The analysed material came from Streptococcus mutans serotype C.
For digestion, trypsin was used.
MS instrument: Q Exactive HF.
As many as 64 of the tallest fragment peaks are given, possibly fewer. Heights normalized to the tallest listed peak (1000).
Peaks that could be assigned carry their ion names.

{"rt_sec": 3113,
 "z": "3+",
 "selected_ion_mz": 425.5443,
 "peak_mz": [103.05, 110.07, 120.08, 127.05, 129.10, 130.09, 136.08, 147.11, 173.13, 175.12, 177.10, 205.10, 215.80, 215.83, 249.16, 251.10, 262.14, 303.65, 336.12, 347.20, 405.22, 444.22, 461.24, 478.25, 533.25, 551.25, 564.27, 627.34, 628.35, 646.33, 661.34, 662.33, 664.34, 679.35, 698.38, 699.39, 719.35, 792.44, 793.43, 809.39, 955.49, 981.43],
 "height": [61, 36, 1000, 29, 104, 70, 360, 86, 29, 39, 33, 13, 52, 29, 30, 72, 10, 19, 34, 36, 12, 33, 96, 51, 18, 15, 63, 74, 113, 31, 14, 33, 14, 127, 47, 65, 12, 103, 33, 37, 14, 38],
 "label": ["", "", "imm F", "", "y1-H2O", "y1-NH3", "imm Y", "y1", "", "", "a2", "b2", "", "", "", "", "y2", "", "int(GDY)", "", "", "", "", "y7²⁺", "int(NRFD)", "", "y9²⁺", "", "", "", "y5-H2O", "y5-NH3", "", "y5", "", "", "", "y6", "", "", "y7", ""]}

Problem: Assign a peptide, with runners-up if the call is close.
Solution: FGDYLNRFDK - near certain, 99%
Probable co-eluting peptide: LRIEDALNATR/3 at m/z 424.57, with 175.12 [y1]; 347.20 [y3]; 461.24 [y4]; 627.34 [b5]; 698.38 [b6]